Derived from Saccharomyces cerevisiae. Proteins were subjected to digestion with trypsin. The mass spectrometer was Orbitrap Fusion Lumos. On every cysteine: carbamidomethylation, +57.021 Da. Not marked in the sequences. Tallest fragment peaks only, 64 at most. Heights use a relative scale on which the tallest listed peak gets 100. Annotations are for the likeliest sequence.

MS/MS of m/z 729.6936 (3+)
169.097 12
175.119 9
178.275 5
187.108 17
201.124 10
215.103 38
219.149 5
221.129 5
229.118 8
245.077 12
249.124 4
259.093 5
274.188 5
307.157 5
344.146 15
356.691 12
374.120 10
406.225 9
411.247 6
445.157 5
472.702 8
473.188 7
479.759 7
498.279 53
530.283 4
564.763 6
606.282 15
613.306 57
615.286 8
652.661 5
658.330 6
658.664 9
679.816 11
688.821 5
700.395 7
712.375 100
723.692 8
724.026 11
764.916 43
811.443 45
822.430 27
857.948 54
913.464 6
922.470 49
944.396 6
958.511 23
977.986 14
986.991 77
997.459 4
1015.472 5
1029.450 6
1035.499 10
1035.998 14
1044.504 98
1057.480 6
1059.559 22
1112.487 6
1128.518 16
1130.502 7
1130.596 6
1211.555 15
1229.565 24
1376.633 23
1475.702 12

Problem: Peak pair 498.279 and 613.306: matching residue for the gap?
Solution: A difference of 115.027 is observed; it matches aspartate (D), residue mass 115.027.

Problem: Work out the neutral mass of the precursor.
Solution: 2186.059 Da, which is the difference m/z − 1.00728 multiplied by 3.

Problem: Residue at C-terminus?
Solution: Arginine, R.

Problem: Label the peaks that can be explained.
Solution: 175.119 [y1] | 274.188 [y2] | 411.247 [y3] | 498.279 [y4] | 613.306 [y5] | 307.157 [y5^2] | 712.375 [y6] | 356.691 [y6^2] | 811.443 [y7] | 406.225 [y7^2] | 958.511 [y8] | 479.759 [y8^2] | 1059.559 [y9] | 530.283 [y9^2] | 1130.596 [y10] | 700.395 [y12^2] | 764.916 [y13^2] | 822.430 [y14^2] | 857.948 [y15^2] | 922.470 [y16^2] | 986.991 [y17^2] | 658.330 [y17^3] | 1044.504 [y18^2] | 215.103 [b2] | 344.146 [b3] | 473.188 [b4] | 944.396 [b8] | 472.702 [b8^2] | 1057.480 [b9] | 1128.518 [b10] | 564.763 [b10^2] | 1229.565 [b11] | 615.286 [b11^2] | 1376.633 [b12] | 688.821 [b12^2] | 1475.702 [b13] | 913.464 [y16-18^2] | 977.986 [y17-18^2] | 1035.499 [y18-18^2] | 1035.998 [y18-17^2] | 1211.555 [b11-18] | 606.282 [b11-18^2] | 679.816 [b12-18^2] | 187.108 [a2] | 723.692 [parent-18^3] | 724.026 [parent-17^3] | 221.129 [int TF-28] | 245.077 [int DE] | 249.124 [int TF] | 259.093 [int EE] | 374.120 [int DEE] | 445.157 [int DEEA] | 658.664 [y17^3 M+1]

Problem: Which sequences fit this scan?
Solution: VDEEADERLATFVVDSHVR [confident]